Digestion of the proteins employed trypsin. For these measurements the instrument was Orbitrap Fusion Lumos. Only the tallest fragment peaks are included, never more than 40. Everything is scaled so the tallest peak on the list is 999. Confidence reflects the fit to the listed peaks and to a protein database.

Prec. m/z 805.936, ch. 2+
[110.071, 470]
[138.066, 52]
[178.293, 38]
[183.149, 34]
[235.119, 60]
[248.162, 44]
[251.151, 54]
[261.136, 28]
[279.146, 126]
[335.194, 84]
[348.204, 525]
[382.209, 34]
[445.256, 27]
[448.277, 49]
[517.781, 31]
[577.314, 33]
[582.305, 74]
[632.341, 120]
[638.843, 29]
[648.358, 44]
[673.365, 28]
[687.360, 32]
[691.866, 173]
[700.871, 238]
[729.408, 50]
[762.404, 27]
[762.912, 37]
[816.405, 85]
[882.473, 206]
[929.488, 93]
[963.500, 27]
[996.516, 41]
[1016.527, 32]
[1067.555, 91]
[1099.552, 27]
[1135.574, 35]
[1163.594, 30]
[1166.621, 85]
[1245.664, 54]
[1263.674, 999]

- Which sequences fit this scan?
  PLHPVANPHAEISTK
Assignment confidence: 99%

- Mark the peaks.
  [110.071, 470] H immonium
[138.066, 52] n/a
[178.293, 38] n/a
[183.149, 34] a2
[235.119, 60] internal-HP
[248.162, 44] y2
[251.151, 54] internal-LH
[261.136, 28] n/a
[279.146, 126] n/a
[335.194, 84] y3
[348.204, 525] b3
[382.209, 34] internal-PVAN
[445.256, 27] b4
[448.277, 49] y4
[517.781, 31] b10 2+
[577.314, 33] y5
[582.305, 74] b11 2+
[632.341, 120] y12 2+
[638.843, 29] b12 2+
[648.358, 44] y6
[673.365, 28] b13-H2O 2+
[687.360, 32] n/a
[691.866, 173] y13-H2O 2+
[700.871, 238] y13 2+
[729.408, 50] b7
[762.404, 27] n/a
[762.912, 37] n/a
[816.405, 85] n/a
[882.473, 206] y8
[929.488, 93] n/a
[963.500, 27] n/a
[996.516, 41] y9
[1016.527, 32] n/a
[1067.555, 91] y10
[1099.552, 27] n/a
[1135.574, 35] n/a
[1163.594, 30] b11
[1166.621, 85] y11
[1245.664, 54] y12-H2O
[1263.674, 999] y12

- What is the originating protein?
  Cell growth-regulating nucleolar protein (LYAR, Q9NX58), residues 154 to 168.